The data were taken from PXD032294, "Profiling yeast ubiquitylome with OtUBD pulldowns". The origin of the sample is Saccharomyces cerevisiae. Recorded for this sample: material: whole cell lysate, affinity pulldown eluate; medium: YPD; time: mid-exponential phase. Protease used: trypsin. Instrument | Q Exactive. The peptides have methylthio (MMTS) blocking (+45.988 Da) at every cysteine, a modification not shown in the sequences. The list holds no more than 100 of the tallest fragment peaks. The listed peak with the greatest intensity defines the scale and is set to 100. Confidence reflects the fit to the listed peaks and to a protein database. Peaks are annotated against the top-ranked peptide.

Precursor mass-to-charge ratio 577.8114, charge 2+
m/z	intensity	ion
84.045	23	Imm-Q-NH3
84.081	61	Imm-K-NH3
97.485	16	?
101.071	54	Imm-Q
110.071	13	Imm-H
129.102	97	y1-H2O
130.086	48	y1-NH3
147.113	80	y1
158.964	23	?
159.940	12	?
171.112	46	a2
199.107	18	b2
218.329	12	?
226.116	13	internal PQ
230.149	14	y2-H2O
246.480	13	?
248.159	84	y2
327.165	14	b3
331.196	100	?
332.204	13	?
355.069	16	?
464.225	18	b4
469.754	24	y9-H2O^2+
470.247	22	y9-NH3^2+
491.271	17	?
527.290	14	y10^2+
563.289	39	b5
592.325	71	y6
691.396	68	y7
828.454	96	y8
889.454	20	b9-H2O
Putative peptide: TPQHVTGSVTK
P(correct): 0.99
PTMs: none
Formula: C49H83N15O17
Mass error: -0.8 ppm
Intensity explained: 81%
Source protein: Eukaryotic initiation factor 4F subunit p130 (TIF4632, P39936)
Location: 301-311
Species: Saccharomyces cerevisiae
Order not fixed by the main ion series: T6-V9